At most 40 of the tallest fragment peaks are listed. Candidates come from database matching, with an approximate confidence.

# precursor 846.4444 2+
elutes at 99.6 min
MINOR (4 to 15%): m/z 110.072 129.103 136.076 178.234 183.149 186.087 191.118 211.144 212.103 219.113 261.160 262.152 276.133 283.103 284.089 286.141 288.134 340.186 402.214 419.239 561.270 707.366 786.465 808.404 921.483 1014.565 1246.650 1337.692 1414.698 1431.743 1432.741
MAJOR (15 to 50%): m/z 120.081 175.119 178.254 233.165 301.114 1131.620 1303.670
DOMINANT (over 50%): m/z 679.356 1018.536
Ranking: {"IFQGDLPLEPYPFR": "65%", "LFQGDLPLEPYPFR": "35%"}
What each peak is under the best match:
immonium F	120.081
immonium Y	136.076
y1+	175.119
int. LP-CO	183.149
int. QG	186.087
int. LP	211.144
a2+	233.165
b2+	261.160
int. FQ	276.133
int. GDL	286.141
int. QGD	301.114
int. PLE	340.186
y3-NH3+	402.214
y3+	419.239
b5+	561.270
y5+	679.356
y12-H2O++	707.366
y6+	808.404
y7+	921.483
y8+	1018.536
y9+	1131.620
y10+	1246.650
y11+	1303.670
y12-NH3+	1414.698

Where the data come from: The sample derives from Moorella thermoacetica ATCC 39073. Sample conditions: strain: ATCC 39073. Digested with trypsin. The instrument in this experiment was Orbitrap Fusion Lumos; ions were fragmented by HCD.